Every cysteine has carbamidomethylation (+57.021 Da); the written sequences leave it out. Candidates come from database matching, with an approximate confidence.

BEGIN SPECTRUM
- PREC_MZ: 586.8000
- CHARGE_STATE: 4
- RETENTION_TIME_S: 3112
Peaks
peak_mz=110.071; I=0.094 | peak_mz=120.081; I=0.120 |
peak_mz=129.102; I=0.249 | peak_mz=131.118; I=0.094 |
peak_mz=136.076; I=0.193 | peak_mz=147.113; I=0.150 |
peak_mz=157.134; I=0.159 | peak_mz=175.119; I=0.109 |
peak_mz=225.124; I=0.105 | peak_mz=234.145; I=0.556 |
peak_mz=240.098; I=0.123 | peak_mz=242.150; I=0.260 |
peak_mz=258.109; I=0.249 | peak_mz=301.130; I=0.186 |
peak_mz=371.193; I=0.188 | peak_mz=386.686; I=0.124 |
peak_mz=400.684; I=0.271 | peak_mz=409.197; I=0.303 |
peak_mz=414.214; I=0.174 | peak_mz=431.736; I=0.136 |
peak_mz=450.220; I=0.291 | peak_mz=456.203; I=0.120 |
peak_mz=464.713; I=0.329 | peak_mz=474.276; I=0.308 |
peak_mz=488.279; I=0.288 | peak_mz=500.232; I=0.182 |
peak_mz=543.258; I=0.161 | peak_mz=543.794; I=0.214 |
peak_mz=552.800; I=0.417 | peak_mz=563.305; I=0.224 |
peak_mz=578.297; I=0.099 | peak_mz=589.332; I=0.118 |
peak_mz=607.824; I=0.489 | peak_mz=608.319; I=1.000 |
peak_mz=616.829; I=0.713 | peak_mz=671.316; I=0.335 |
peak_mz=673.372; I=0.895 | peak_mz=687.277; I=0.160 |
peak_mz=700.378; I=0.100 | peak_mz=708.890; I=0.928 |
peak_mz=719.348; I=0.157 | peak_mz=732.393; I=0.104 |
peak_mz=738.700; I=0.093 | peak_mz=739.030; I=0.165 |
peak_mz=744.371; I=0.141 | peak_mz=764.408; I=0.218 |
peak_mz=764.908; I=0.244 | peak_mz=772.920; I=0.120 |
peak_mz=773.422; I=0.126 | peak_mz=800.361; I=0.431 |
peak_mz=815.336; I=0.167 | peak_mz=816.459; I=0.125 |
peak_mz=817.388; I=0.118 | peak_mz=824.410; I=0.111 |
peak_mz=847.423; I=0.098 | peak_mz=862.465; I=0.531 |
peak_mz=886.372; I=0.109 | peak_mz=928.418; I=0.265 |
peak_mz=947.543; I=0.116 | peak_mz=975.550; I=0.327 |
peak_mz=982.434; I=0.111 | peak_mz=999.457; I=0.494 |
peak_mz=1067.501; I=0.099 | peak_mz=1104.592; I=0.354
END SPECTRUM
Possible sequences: {"IYHEQEQALQELGNKLSESK": "high, 99%"}
Elemental formula: C101H162N28O36 | Precursor error: +0.1 ppm | Matched intensity: 80% | Bonds covered: 15 of 19 | Protein: RUN and FYVE domain-containing protein 2 (RUFY2, Q8WXA3) | Protein positions: 500-519 | Protein's organism: Homo sapiens | Neutral mass: 2343.171 Da
Ions assigned: 110.07 = immonium H; 129.10 = y1-H2O; 136.08 = immonium Y; 147.11 = y1; 234.15 = y2; 240.10 = internal EQ-H2O; 242.15 = internal LQ; 258.11 = internal EQ; 301.13 = internal YH; 371.19 = internal LQE; 400.68 = b6++; 414.21 = b3; 431.74 = y8++; 450.22 = y4; 456.20 = b7-NH3++; 464.71 = b7++; 488.28 = y9++; 500.23 = b8++; 543.26 = b4; 543.79 = y10-H2O++; 552.80 = y10++; 563.31 = y5; 607.82 = y11-H2O++; 608.32 = y11-NH3++; 616.83 = y11++; 671.32 = b5; 673.37 = y12++; 700.38 = y13-NH3++; 708.89 = y13++; 744.37 = y19+++; 764.41 = y14-NH3++; 764.91 = y14-NH3++ isotope; 772.92 = y14++; 773.42 = y14++ isotope; 800.36 = b6; 862.47 = y8; 928.42 = b7; 975.55 = y9; 982.43 = b8-NH3; 999.46 = b8; 1104.59 = y10

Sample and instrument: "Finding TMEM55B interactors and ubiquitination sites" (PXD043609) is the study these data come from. This one is from Homo sapiens. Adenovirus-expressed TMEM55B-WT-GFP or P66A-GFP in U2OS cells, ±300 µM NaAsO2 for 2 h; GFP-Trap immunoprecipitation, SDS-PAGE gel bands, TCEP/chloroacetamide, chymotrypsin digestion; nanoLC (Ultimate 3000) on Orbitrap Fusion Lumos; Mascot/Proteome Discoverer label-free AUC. Recorded for this sample: strain: U2OS; material: cells; genotype: overexpression of TMEM55B-GFP; extract: GFP immunoprecipitation, gel bands. Acquired on Orbitrap Fusion Lumos with HCD.